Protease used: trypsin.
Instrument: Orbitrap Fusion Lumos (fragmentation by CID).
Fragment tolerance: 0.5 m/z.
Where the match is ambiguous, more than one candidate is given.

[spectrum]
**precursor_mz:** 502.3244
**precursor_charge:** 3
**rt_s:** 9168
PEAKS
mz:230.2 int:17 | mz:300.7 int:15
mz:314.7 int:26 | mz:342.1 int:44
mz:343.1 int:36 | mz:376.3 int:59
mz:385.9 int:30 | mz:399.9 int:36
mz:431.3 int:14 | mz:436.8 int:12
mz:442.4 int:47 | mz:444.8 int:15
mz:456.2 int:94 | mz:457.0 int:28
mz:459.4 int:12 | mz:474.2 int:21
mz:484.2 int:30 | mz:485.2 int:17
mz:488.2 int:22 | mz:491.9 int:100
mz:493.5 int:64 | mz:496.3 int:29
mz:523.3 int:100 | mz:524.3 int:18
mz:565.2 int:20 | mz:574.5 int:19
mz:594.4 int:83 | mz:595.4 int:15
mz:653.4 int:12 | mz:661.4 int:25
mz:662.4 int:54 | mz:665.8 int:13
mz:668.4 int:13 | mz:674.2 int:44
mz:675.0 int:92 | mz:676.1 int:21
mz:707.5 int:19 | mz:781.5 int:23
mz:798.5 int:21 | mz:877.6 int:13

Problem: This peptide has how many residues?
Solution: The peptide is 9 residues long.

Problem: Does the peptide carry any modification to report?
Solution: Yes. Modification entry: a TMT 6/10/11-plex tag on the N-terminus and a TMT 6/10/11-plex tag on K9.

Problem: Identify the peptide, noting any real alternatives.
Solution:
1) [TMT6plex]-RLEGLLAFK[TMT6plex], probability 99%

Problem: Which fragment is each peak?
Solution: [(314.7, "b3 2+"), (376.3, "y1"), (399.9, "b5 2+"), (456.2, "b6 2+"), (491.9, "b7 2+"), (496.3, "p-H2O 3+"), (523.3, "y2"), (524.3, "y2 isotope"), (594.4, "y3"), (595.4, "y3 isotope"), (668.4, "b4-NH3"), (707.5, "y4"), (781.5, "b5-NH3"), (798.5, "b5"), (877.6, "y6")]

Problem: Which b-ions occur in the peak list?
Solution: b3, b5, b6 and b7.

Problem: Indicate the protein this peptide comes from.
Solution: Methylglutaconyl-CoA hydratase, mitochondrial (Auh, F1LU71), residues 297 to 305.